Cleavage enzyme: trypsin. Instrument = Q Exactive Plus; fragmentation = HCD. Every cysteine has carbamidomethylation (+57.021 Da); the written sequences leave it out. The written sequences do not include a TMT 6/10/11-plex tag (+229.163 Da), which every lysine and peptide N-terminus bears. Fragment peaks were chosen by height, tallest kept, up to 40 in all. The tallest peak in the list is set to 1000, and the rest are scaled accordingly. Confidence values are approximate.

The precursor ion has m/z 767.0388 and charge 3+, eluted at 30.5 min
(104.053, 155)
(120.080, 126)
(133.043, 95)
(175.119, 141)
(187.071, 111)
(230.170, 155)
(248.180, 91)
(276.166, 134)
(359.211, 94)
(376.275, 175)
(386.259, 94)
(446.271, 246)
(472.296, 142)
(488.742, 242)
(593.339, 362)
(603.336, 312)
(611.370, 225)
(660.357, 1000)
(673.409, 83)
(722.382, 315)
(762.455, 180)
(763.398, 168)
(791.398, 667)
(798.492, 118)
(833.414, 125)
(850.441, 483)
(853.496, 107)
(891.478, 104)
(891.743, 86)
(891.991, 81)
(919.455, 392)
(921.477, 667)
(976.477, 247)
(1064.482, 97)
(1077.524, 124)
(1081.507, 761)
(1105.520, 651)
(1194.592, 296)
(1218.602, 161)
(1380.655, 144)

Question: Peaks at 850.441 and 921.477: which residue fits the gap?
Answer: The gap equals 71.036 and corresponds to alanine (A), which has a residue mass of 71.037.

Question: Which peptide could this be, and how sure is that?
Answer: ELMGMQGELCAQEFGLTR
Probability: 99%

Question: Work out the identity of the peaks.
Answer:
175.119 → y1
276.166 → y2
446.271 → y4
593.339 → y5
722.382 → y6
850.441 → y7
921.477 → y8
1081.507 → y9
1194.592 → y10
1380.655 → y12
359.211 → b1
472.296 → b2
603.336 → b3
660.357 → b4
791.398 → b5
919.455 → b6
976.477 → b7
1105.520 → b8
1218.602 → b9
833.414 → y7-NH3
1064.482 → y9-NH3
763.398 → a5
1077.524 → a8
187.071 → int(GE)
104.053 → Imm-M
120.080 → Imm-F
133.043 → Imm-C(cam)
230.170 → tag ion

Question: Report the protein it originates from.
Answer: acetyl-CoA C-acetyltransferase (CTHT_0054890, G0SBV1, Chaetomium thermophilum), residues 160 to 177.

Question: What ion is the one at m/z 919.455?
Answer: For m/z 919.455, the assignment is b6: the first 6 residues (ELMGMQ), charge 1+.